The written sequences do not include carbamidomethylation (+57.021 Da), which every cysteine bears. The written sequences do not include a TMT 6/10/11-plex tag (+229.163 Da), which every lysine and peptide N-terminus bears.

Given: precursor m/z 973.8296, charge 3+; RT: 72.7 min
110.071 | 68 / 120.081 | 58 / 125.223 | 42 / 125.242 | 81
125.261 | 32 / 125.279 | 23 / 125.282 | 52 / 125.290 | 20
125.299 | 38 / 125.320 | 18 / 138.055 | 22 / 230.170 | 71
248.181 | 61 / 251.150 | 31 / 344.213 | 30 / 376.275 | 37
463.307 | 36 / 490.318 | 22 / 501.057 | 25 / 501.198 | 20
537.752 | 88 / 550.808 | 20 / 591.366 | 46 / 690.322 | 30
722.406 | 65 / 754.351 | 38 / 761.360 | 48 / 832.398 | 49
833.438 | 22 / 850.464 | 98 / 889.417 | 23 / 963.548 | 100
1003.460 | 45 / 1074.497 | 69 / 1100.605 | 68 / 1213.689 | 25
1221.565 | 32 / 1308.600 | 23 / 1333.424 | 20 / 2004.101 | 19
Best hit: NWCAAGNAFSQAAQLHLQMQSK
Reliability: secure
Modified residues: only the fixed ones; Chemical formula: C121[13C]8H201N35[15N]2O36S2; Explained intensity: 64%; Bonds covered: 17 of 21; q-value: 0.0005; Residues the ladder does not order: W2-C3, Q11-Q14
Annotated peaks:
376.275: y1
463.307: y2
591.366: y3
722.406: y4
850.464: y5
963.548: y6
1100.605: y7
550.808: y7²⁺
1213.689: y8
344.213: b1
690.322: b3
761.360: b4
832.398: b5
889.417: b6
1003.460: b7
1074.497: b8
1221.565: b9
1308.600: b10
833.438: y5-NH3
251.150: internal-LH
110.071: immonium H
120.081: immonium F
230.170: intact tag

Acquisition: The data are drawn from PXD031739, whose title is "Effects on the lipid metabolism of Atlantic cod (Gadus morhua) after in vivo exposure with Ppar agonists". Biological source: Gadus morhua. Recorded for this sample: material: liver. The proteins were cleaved with trypsin. The mass spectrometer used was Q Exactive, with HCD as the fragmentation method.